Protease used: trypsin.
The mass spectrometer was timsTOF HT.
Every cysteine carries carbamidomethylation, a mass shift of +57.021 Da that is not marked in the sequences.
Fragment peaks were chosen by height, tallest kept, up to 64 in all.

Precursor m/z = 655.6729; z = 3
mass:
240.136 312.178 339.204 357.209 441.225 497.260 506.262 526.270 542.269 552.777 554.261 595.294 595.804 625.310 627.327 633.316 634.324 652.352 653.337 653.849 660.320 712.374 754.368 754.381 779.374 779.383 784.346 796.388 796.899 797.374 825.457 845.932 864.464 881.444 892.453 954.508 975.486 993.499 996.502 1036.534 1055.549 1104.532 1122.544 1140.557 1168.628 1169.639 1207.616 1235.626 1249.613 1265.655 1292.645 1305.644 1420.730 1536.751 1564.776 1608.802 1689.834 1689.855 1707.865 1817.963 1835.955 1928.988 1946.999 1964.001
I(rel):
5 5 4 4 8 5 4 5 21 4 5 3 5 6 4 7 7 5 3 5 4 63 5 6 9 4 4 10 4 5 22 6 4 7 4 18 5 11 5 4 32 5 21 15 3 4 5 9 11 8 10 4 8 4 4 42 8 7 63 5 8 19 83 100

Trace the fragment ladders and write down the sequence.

From precursor m/z 655.6729 and charge 3+, the neutral mass comes to 1963.997 Da.

Take water plus a proton (19.018) as the start and read the y series from the C-terminus:
y2 312.178: +293.160 = maybe H + R; order not shown
y3 441.225: +129.047 = E
y4 542.269: +101.044 = T
y6 712.374: +170.105 = maybe A + V, or G + L/I; order not shown
y7 825.457: +113.083 = L/I
y8 954.508: +129.051 = maybe E
y9 1055.549: +101.041 = T
y10 1168.628: +113.079 = L/I
y12 1420.730: +252.102 = maybe D + H; order not shown
y14 1608.802: +188.072 = maybe G + M, or S + T; order not shown
y15 1707.865: +99.063 = V
y16 1835.955: +128.090 = K
From: last y ion; to: whole peptide (MH+); difference: 129.05 = E

From the N-terminus, the b series, with one proton (1.007) as its origin:
b? 357.209: +356.202 = a stretch that the mass alone does not identify
b? 660.320: +303.111 = a stretch that the mass alone does not identify
b? 797.374: +137.054 = H
b? 1140.557: +343.183 = a stretch that the mass alone does not identify

b 660.320 plus y 1420.730 differs from the neutral mass plus two protons by 115.04 = D

That gives EKV{188.072}DHLT{129.051}L{170.105}TE{293.160}; these steps do not settle the rest. Each L may be isoleucine.

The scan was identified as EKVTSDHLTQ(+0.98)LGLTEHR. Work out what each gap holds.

The gap of 188.072 is TS, calculated 188.080.
The gap of 129.051 is Q(+0.98), calculated 129.043.
The gap of 170.105 is GL, calculated 170.106.
The gap of 293.160 is HR, calculated 293.160.
The whole peptide comes to 1963.996 Da, against 1963.997 measured.

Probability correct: 0.99
Ion assignments:
240.136 → b2-18
312.178 → y2
339.204 → b3-18
357.209 → b3
441.225 → y3
497.260 → b9-18^2
506.262 → b9^2
542.269 → y4
627.327 → b11^2
653.337 → y11^2
660.320 → b6
712.374 → y6
754.381 → y13^2
779.374 → b7-18
796.388 → y14-17^2
797.374 → b7
825.457 → y7
845.932 → y15-17^2
892.453 → b8-18
954.508 → y8
993.499 → b9-18
1055.549 → y9
1122.544 → b10-18
1140.557 → b10
1168.628 → y10
1169.639 → y10 isotope
1235.626 → b11-18
1292.645 → b12-18
1420.730 → y12
1608.802 → y14
1689.855 → y15-18
1707.865 → y15
1817.963 → y16-18
1835.955 → y16